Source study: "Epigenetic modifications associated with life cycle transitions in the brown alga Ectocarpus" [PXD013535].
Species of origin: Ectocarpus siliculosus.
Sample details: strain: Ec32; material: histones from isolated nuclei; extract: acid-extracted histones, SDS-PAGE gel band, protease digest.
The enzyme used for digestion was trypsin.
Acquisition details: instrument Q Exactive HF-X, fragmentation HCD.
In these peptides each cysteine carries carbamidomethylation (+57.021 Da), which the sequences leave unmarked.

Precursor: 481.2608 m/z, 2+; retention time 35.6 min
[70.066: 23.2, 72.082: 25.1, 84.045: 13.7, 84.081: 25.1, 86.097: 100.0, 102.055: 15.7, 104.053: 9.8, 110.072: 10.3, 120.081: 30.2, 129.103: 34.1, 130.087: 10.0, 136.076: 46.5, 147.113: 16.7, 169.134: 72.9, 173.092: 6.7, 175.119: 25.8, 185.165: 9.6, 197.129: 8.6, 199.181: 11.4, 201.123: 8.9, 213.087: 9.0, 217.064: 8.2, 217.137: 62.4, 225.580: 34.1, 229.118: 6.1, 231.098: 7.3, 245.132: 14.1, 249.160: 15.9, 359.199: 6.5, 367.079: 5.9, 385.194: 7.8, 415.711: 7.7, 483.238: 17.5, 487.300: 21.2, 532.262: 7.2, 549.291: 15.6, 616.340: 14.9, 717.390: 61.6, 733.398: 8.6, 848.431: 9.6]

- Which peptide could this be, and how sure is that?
  LMTEAQIR
Certainty: high

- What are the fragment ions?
  84.045 imm. E-18 | 86.097 imm. L/I | 102.055 imm. E | 104.053 imm. M | 175.119 y1 | 217.137 a2 | 245.132 b2 | 359.199 y6^2 | 415.711 y7-18^2 | 487.300 y4 | 616.340 y5 | 717.390 y6 | 848.431 y7

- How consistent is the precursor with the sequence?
  The calculated value is m/z 481.2604, and the resulting error is +0.8 ppm.

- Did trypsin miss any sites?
  None were missed.

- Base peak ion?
  The ion observed at m/z 86.097 is imm. L/I. It represents the immonium ion of leucine or isoleucine.